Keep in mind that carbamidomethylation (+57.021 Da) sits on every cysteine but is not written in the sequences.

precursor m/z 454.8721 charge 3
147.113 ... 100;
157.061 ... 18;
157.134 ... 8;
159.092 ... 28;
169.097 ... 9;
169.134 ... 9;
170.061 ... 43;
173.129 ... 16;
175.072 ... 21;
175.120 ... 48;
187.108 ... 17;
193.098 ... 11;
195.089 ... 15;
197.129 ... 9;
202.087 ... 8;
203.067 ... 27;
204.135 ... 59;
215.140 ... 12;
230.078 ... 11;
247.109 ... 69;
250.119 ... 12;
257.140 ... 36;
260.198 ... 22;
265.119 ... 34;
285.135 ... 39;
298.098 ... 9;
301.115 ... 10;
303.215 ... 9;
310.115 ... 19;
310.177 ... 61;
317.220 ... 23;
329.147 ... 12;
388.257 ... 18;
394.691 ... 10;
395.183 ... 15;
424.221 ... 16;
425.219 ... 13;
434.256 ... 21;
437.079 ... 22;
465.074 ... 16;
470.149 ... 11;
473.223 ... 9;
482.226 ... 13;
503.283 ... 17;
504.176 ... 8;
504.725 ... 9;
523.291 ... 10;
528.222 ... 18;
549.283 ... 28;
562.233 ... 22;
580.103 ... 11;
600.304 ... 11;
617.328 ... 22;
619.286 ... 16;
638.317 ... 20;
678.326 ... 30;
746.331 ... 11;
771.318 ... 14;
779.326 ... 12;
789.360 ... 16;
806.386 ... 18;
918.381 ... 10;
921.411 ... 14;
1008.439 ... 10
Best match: KCESGYDVNYK - 99%
Mods: only the fixed ones | Monoisotopic mass: 1361.5922 Da | Mass error: +1.7 ppm | Matched intensity: 18% | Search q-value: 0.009 | Source protein: Cathepsin B (Q9BLI9) | Measured neutral mass: 1361.594 Da | Order taken from the database: K1-E3, S4-G5
Matched peaks:
147.113  y1
310.177  y2
424.221  y3
473.223  y8²⁺
523.291  y4
562.233  b5
638.317  y5

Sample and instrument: organism=Bombyx mori. Conditions of this sample: material: whole animal; time: pupa, day 3 post-pupation; stage: pupa. Proteins were cut into peptides with trypsin. How were the spectra acquired? On Orbitrap Exploris 480, using HCD.